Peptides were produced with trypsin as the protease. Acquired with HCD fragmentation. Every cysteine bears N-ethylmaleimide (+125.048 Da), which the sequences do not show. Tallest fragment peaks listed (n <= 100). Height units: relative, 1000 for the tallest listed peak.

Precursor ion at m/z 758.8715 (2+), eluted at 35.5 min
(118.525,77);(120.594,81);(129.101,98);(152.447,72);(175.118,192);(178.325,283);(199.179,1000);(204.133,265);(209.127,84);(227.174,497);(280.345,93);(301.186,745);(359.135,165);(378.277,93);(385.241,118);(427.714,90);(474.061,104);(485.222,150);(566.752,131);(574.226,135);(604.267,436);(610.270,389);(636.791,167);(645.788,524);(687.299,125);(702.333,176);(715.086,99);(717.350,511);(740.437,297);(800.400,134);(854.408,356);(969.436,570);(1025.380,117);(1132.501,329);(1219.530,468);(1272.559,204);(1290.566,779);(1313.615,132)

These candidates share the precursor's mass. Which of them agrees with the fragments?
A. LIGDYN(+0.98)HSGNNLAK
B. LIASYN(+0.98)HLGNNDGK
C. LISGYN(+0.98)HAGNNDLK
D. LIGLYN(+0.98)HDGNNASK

B fits best. b and y ions that find a matching peak: 4 for A, 18 for B, 4 for C and 4 for D.

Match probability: 99%
Fragment ions:
  204.133 y2
  604.267 y6
  717.350 y7
  854.408 y8
  427.714 y8^2
  969.436 y9
  485.222 y9^2
  1132.501 y10
  566.752 y10^2
  1219.530 y11
  610.270 y11^2
  1290.566 y12
  645.788 y12^2
  702.333 y13^2
  227.174 b2
  385.241 b4
  800.400 b7
  1313.615 b12
  129.101 y1-H2O
  1272.559 y12-H2O
  199.179 a2